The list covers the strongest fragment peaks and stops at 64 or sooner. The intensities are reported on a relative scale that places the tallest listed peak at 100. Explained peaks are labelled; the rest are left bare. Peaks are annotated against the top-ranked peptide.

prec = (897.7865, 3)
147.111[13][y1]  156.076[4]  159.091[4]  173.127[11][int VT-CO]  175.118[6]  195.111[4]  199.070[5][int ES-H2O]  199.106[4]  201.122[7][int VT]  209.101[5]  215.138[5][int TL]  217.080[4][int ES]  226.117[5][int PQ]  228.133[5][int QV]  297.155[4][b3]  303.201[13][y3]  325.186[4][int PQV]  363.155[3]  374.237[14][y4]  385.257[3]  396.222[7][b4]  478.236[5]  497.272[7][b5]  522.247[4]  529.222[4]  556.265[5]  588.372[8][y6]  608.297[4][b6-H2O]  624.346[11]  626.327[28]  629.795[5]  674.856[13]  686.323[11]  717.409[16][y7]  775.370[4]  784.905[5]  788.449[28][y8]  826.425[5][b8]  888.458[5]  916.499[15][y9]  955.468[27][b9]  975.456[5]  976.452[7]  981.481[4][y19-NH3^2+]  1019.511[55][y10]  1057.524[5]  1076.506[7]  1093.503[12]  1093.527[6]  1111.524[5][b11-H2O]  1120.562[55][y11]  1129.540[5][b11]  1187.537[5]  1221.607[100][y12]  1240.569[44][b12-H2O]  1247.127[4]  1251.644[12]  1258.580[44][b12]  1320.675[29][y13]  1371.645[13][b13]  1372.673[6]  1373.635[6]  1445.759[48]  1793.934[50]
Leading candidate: APQVTESIESSELVTTCQAETLAGVK
ID confidence: firm, 98%
Mods: none
Share of listed intensity explained: 65%
Backbone bonds with an ion: 18 of 25
Order not fixed by the main ion series: A1-Q3, E6-I8, T21-L22, G24-V25

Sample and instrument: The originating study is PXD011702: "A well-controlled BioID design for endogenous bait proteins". The sample originates from Homo sapiens. Conditions of this sample: strain: HCT116; material: cells; treatment: doxorubicin and biotin; dose: doxorubicin 1 µM; biotin 50 µM; time: 24 h; medium: McCoy's 5A with dialyzed FBS; extract: streptavidin enrichment of biotinylated proteins. Protein digestion was performed with trypsin. Spectrometer: Q Exactive. Fragment peaks have been charge-reduced to 1+ wherever their charge could be determined.